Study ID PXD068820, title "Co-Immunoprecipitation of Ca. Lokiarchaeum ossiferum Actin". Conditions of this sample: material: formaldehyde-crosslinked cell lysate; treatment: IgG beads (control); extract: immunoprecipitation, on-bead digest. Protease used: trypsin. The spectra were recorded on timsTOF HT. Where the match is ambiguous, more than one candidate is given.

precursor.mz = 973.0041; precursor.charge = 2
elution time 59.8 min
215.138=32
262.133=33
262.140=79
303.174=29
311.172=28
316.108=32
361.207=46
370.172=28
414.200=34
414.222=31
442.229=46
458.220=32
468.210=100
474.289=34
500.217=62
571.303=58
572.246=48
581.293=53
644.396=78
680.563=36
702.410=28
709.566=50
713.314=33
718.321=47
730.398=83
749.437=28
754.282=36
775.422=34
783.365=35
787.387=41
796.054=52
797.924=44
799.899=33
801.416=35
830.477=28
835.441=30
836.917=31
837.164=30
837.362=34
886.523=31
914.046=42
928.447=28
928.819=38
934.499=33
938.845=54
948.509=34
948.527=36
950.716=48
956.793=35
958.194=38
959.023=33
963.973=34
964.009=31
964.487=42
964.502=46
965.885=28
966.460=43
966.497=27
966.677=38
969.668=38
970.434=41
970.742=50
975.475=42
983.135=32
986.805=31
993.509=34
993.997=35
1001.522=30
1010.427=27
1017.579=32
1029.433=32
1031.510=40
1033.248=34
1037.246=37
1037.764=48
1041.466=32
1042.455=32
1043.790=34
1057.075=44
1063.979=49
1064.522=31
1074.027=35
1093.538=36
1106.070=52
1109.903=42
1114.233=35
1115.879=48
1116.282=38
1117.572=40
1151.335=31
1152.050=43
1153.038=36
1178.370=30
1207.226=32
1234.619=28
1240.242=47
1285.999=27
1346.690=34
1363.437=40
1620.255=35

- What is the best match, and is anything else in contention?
  EGEGLINSQMIEGIIVDK 99%

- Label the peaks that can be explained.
  - 262.140: y2
- 361.207: y3
- 474.289: y4
- 644.396: y6
- 886.523: y8
- 1017.579: y9
- 1346.690: y12
- 730.398: y13^2+
- 316.108: b3
- 928.447: b9
- 468.210: b5-H2O
- 581.293: b6-H2O
- 783.365: b8-NH3
- 1041.466: b10-H2O
- 1042.455: b10-NH3
- 964.009: p-H2O^2+
- 964.487: p-NH3^2+
- 964.502: p-H2O^2+ M+1

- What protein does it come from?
  Thermosome subunit alpha (NEF87_002697, A0ABY6HSC2), residues 206 to 223.

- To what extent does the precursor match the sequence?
  Calculation gives m/z 973.0010, hence an error of +3.2 ppm.

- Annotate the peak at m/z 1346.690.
  m/z 1346.690 is assigned as y12, that is, the last 12 residues (NSQMIEGIIVDK), charge 1+.

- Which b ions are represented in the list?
  b3 and b9.